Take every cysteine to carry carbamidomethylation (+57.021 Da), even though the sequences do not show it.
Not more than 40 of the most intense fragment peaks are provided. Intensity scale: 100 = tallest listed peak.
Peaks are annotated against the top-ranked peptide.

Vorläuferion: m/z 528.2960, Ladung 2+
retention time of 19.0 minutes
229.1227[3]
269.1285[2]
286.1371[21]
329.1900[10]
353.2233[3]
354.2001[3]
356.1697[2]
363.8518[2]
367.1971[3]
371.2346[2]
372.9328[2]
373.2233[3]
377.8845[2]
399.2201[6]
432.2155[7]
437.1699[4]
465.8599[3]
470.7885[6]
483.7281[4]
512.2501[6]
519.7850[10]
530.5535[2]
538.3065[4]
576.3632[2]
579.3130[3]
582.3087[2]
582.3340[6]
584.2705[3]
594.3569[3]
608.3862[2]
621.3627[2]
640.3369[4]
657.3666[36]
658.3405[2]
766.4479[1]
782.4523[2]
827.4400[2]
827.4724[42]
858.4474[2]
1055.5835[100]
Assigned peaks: 229.1227 [b2], 286.1371 [b3], 329.1900 [y6++], 399.2201 [b4], 432.2155 [y4], 470.7885 [y9++], 512.2501 [y5-NH3], 519.7850 [precursor-NH3++], 640.3369 [y6-NH3], 657.3666 [y6], 827.4724 [y8], 1055.5835 [precursor]
Suggested sequence: DLGLKPGEAR
Assignment confidence: very strong
Modifications: none
Molecular formula: C45H78N14O15
Explained intensity: 77%
Protein match: Uncharacterized protein (CCNA_00712, A0A0H3C642)
Position in protein: 82-91
Protein's organism: Caulobacter vibrioides
Measured neutral mass: 1054.577 Da
Order taken from the database: K5-P6, G7-R10

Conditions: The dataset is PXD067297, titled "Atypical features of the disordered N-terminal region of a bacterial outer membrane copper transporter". Species of origin: Caulobacter vibrioides NA1000. Periplasmic/OM extraction with Zwittergent, FASP digestion with trypsin or trypsin/Glu-C, nanoElute C18 column, timsTOF Pro PASEF, Mascot search. Conditions of this sample: strain: NA1000; medium: PYE. enzyme=trypsin. Data acquired on timsTOF Pro.